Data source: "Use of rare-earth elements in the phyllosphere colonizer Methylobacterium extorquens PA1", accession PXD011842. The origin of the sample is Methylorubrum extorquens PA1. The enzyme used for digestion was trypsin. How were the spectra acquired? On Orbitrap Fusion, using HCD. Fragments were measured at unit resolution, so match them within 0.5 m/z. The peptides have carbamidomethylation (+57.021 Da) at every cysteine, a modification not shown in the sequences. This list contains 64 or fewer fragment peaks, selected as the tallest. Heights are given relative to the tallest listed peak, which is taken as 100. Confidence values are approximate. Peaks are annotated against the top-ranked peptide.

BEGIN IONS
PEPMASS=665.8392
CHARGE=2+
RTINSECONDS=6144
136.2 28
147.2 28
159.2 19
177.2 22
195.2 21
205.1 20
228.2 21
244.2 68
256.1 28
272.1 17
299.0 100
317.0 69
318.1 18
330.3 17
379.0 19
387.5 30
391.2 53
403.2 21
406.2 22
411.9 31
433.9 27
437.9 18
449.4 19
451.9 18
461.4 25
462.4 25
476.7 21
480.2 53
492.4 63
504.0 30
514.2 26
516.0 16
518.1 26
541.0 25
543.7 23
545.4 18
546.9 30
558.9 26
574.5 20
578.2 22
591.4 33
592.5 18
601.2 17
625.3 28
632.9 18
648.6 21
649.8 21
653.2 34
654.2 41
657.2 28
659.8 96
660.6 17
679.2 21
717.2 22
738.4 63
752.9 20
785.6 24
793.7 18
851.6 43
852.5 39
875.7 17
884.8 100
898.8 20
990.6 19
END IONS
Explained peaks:
147.2 y1
244.2 y2
391.2 y3
492.4 y4
591.4 y5
738.4 y6
851.6 y7
159.2 b1
317.0 b3
480.2 b4
299.0 b3-18
136.2 immonium Y
Candidates:
#1 (+43.01)-DTGYLFVTFPK	very likely
Modifications: carbamylation on the N-terminus | Share of listed intensity explained: 32% | Precursor neutral mass: 1329.664 Da